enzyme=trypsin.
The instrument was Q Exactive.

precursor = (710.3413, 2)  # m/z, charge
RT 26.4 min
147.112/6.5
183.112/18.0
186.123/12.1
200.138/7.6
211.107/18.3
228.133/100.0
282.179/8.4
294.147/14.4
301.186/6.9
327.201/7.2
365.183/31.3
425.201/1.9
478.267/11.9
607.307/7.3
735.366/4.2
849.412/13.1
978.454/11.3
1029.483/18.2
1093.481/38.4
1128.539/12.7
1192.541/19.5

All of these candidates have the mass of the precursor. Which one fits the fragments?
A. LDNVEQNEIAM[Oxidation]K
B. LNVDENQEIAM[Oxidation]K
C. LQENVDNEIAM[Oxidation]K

Option B: LNVDENQEIAM[Oxidation]K. In terms of matched b and y ions, the counts are 7 for A, 12 for B and 5 for C.

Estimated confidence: confident, 99%
Fragment matches:
147.112  y1
200.138  a2
211.107  b2-NH3
228.133  b2
294.147  y2
301.186  y3-CH4SO
327.201  b3
365.183  y3
425.201  b4-NH3
478.267  y4
607.307  y5
735.366  y6
849.412  y7
978.454  y8
1029.483  y9-CH4SO
1093.481  y9
1192.541  y10